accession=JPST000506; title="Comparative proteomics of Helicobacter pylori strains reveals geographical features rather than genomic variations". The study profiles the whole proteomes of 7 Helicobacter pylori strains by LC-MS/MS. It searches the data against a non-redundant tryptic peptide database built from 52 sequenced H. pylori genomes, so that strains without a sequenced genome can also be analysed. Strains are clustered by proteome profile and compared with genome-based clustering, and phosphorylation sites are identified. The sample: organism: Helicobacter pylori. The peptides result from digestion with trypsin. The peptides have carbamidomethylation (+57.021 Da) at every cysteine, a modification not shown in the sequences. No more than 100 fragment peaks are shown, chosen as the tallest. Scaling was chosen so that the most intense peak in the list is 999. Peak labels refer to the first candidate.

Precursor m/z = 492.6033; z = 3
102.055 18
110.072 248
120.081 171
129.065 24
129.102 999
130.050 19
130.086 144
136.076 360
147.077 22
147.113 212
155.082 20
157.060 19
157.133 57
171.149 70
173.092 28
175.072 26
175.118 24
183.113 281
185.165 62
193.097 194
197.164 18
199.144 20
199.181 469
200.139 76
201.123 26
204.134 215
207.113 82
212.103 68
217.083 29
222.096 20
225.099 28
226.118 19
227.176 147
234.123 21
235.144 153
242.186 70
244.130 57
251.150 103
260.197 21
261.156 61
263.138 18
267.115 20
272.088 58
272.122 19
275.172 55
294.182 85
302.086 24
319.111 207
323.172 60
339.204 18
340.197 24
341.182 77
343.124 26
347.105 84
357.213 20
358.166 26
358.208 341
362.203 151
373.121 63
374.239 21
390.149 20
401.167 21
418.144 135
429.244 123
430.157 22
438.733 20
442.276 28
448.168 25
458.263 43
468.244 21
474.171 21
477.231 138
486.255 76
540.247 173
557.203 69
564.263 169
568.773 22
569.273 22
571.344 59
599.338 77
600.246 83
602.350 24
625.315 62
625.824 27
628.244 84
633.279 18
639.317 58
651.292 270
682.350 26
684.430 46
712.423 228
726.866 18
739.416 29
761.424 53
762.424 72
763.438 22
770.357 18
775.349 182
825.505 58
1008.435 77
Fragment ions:
102.055  E immonium
173.092  y4-NH3^2
199.181  a2
204.134  y2
227.176  b2
275.172  y3
357.213  int IKD
362.203  y4
477.231  y5
486.255  int IKDE
564.263  y6
568.773  y11^2
569.273  y11^2 13C
625.315  y12^2
633.279  y7-H2O
651.292  y7
684.430  a6
712.423  b6
825.505  b7
1008.435  y10
Ranking:
- LLIKDEISSDSAKG - 99%
Chemical formula: C63H110N16O24
Observed mass: 1474.788 Da